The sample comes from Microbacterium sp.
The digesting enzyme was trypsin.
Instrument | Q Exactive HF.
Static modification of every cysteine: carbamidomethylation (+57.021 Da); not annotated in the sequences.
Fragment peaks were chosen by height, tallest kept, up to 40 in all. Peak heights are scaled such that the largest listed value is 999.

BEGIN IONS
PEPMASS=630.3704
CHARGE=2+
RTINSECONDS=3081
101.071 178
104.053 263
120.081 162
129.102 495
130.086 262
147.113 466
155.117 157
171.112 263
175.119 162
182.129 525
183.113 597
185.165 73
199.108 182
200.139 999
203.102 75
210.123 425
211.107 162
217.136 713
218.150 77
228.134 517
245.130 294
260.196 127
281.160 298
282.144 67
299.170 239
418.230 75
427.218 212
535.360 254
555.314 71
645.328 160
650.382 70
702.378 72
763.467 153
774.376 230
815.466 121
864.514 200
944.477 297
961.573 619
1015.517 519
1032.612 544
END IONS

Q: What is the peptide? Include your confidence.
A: QVAPTLDKFLK (confidence 99%)

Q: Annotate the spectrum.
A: [(101.071, "a1"), (120.081, "immonium F"), (129.102, "y1-H2O"), (130.086, "y1-NH3"), (147.113, "y1"), (171.112, "VA internal"), (199.108, "PT internal"), (200.139, "a2"), (210.123, "b2-H2O"), (211.107, "b2-NH3"), (228.134, "b2"), (260.196, "y2"), (281.160, "b3-H2O"), (282.144, "b3-NH3"), (299.170, "b3"), (418.230, "b8-H2O++"), (427.218, "PTLD internal"), (535.360, "y4"), (555.314, "PTLDK internal"), (650.382, "y5"), (702.378, "PTLDKF internal"), (763.467, "y6"), (864.514, "y7"), (961.573, "y8"), (1032.612, "y9")]

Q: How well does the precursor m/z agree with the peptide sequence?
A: A theoretical m/z of 630.3715 puts the error at -1.8 ppm.

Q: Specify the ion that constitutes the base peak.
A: m/z 200.139 is a2: the first 2 residues (QV), charge 1+, minus CO.

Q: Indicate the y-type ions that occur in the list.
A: y1, y2, y4, y5, y6, y7, y8 and y9.